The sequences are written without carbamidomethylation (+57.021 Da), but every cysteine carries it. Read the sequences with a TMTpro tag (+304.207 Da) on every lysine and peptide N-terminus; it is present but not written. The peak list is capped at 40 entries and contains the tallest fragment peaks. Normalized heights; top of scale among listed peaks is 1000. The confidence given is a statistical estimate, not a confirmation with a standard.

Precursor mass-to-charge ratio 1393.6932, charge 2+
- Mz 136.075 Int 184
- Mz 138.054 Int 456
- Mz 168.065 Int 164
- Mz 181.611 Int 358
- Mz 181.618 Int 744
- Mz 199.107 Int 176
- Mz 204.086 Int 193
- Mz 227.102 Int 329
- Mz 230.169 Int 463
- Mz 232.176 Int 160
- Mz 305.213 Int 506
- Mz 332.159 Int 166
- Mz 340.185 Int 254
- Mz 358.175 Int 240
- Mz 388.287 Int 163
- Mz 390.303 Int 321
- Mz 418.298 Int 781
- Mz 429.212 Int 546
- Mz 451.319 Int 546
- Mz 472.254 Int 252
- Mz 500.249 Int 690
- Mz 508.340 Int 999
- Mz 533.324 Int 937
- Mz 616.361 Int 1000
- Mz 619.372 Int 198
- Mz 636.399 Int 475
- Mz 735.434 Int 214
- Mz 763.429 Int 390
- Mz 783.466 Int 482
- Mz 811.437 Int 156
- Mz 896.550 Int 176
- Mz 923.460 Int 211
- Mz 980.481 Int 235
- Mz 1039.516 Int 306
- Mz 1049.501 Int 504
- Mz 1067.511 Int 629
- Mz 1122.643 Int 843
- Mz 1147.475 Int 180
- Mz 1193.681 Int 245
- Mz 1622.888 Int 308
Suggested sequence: LDT[Phospho]FCGSPPYAAPELFQGK
Estimated confidence: very high, 99%
Chemical formula: C112[13C]14H191N24[15N]4O38PS; Calculated monoisotopic mass: 2785.3684 Da; Precursor mass error: +1.3 ppm; Bonds covered: 9 of 18; Order taken from the database: T3-A11, P13-E14
Fragment ions: b3-98 616.361 | y2 508.340 | b2 533.324 | y7 1122.643 | b1 418.298 | PPYAA internal 500.249 | b7-98 1067.511 | PPYA internal 429.212 | y1 451.319 | cleaved tag 305.213 | y4 783.466 | y3 636.399 | b4-98 763.429 | PE internal 227.102 | a1 390.303 | PEL internal 340.185 | y8 1193.681 | PPY internal 358.175 | b6-98 980.481 | b5-98 923.460 | y3-17 619.372 | imm Y 136.075 | b7-18 1147.475 | PE-28 internal 199.107 | y5 896.550 | PYA internal 332.159

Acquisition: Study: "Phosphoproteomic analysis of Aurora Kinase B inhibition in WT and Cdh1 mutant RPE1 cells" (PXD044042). Sample source (organism): Homo sapiens. The study asks how inhibition of Aurora kinase B with barasertib changes protein phosphorylation in wild-type and Cdh1 mutant RPE1 cells. Conditions were multiplexed with TMT16 labelling, and phosphopeptides were enriched and analysed; both runs hold the pooled labelled mix. Sample details: strain: RPE1; material: cells; tmt mix: wild type and Cdh1 mutant, barasertib and untreated. Proteolytic enzyme: trypsin. Spectra were recorded on Orbitrap Eclipse using HCD fragmentation.